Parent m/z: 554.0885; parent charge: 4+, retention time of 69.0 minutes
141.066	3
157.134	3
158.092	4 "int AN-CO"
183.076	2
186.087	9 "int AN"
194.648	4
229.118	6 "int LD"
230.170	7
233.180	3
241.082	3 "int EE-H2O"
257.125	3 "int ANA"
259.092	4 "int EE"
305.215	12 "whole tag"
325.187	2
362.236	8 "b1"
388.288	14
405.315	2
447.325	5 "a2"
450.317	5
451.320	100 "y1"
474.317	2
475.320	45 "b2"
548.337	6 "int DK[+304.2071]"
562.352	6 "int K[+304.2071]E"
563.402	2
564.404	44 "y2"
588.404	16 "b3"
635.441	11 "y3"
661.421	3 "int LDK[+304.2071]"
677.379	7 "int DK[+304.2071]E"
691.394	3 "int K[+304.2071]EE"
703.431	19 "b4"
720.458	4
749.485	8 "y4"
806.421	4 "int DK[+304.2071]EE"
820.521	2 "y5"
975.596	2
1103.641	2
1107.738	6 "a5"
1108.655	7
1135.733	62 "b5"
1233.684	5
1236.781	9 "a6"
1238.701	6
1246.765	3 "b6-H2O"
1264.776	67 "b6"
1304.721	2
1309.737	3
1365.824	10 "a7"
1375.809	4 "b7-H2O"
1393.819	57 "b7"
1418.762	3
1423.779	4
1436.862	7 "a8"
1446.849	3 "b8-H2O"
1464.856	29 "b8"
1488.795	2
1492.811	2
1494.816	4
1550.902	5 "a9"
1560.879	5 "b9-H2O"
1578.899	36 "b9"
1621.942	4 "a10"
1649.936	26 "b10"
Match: [+304.2071]-GILDK[+304.2071]EEANAIK[+304.2071] 99%
Monoisotopic mass: 2212.3249 Da; Matched intensity: 87%; Bonds covered: 11 of 11; Neutral mass: 2212.325 Da; Order not fixed by the main ion series: none

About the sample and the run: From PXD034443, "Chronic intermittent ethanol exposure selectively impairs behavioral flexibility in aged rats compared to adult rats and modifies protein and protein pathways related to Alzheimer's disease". Species: Rattus norvegicus. Digestion protease: trypsin. MS instrument: Q Exactive HF.